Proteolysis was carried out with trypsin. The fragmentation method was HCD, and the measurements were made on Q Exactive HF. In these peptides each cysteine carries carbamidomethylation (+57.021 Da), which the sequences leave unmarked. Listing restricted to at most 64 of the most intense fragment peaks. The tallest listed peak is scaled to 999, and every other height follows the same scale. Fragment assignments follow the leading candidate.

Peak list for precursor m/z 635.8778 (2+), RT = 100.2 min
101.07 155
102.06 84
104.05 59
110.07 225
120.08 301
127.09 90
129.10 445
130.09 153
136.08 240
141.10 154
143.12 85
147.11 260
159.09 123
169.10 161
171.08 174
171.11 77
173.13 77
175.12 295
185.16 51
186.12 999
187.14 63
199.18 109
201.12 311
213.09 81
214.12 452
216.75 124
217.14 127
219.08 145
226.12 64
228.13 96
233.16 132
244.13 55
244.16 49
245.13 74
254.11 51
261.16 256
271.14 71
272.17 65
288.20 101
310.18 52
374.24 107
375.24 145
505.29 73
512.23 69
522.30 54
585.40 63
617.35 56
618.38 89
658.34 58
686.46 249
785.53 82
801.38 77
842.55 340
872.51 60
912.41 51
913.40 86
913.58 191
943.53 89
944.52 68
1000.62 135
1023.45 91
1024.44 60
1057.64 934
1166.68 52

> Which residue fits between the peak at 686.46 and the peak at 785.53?
Spacing 99.07 -> valine (V), residue mass 99.07.

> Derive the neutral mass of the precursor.
That works out to 1269.741 Da: (m/z − 1.00728) × 2.

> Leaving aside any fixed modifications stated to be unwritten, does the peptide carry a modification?
No, nothing to report.

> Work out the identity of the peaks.
ion	m/z
a2	186.12
y11	1057.64
b2	214.12
y8	842.55
y1	175.12
y6	686.46
y9	913.58
y10	1000.62
internal-AGV	228.13
y7	785.53
b3	271.14
internal-VGS-H2O	226.12
y5	585.40
internal-VGS	244.13
b3-NH3	254.11

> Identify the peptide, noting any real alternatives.
NVGSAGVTVVIVR
Certainty: 99%

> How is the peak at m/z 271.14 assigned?
Peak at m/z 271.14, assigned b3: the first 3 residues (NVG), charge 1+.

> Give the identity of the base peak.
m/z 186.12 = a2; the first 2 residues (NV), charge 1+, minus CO.

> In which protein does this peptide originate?
Phosphoserine aminotransferase (PSAT1, Q9Y617), residues 201 to 213.